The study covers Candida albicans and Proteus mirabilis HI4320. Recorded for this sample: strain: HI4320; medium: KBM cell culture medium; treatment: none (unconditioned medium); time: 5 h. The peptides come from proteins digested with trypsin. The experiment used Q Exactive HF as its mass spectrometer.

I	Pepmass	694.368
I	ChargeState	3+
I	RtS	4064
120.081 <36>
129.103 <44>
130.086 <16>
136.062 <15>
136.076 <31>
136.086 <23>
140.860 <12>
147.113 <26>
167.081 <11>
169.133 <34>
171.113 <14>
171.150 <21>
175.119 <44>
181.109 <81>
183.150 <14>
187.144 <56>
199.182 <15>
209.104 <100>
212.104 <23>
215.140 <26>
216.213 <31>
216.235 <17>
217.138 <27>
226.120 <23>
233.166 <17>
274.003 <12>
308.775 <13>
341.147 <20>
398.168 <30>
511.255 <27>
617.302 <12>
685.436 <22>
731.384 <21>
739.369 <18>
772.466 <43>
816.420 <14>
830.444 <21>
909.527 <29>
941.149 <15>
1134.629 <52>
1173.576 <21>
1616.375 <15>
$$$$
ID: HAPNEGLIDPQHSVQIGIR
ID confidence: 90%
Monoisotopic mass: 2080.0814 Da
Organism: Proteus mirabilis
Observed mass: 2080.082 Da
Fragment ions: [(175.119, "y1"), (181.109, "a2"), (209.104, "b2"), (341.147, "internal PNE"), (398.168, "internal PNEG"), (511.255, "internal PNEGL"), (685.436, "y6"), (739.369, "b14-H2O++"), (772.466, "y7"), (909.527, "y8"), (1134.629, "y10")]